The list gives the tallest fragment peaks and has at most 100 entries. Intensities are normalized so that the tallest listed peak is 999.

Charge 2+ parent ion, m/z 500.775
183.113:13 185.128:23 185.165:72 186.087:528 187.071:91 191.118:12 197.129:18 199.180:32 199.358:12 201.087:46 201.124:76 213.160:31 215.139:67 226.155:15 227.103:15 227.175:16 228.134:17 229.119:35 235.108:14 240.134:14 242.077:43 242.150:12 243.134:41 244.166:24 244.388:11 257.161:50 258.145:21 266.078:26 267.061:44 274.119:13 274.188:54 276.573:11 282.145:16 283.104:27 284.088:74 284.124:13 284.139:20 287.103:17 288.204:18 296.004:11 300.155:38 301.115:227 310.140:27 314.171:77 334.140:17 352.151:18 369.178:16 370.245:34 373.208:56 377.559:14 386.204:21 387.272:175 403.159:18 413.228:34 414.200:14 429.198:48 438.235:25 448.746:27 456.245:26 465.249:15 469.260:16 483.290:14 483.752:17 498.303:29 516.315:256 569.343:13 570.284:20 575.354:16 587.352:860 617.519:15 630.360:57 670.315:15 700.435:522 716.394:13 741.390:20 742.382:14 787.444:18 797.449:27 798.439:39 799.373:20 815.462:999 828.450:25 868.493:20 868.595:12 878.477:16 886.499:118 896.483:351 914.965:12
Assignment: NADIAELVR
Confidence: firm, 99%
Formula: C42H73N13O15 | Calculated mass: 999.5349 Da | Backbone bonds with an ion: 7 of 8 | Protein: Argininosuccinate lyase (argH, Q8KDJ5) | Position in protein: 292-300 | Protein's organism: Chlorobaculum tepidum | Measured neutral mass: 999.535 Da
Peak assignments: int. IA 185.128 | int. LV-CO 185.165 | b2+ 186.087 | int. AD 187.071 | int. AE 201.087 | int. DI-CO 201.124 | int. LV 213.160 | int. EL-CO 215.139 | int. DI 229.119 | int. EL 243.134 | y2-NH3+ 257.161 | y2+ 274.188 | b3-H2O+ 283.104 | b3-NH3+ 284.088 | int. ADI 300.155 | b3+ 301.115 | int. IAE 314.171 | y3-NH3+ 370.245 | a4+ 386.204 | y3+ 387.272 | b4+ 414.200 | int. DIAE 429.198 | y4-H2O+ 498.303 | y4+ 516.315 | y5-H2O+ 569.343 | y5+ 587.352 | y6+ 700.435 | y7-H2O+ 797.449 | y7-NH3+ 798.439 | y7+ 815.462 | y8-H2O+ 868.493 | y8+ 886.499

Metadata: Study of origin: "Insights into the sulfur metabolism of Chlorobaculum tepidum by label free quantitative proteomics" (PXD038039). Sample: Chlorobaculum tepidum TLS. Experimental condition: material: extracellular sulfur globules; time: 20 hours post incubation. enzyme=trypsin. These are HCD spectra.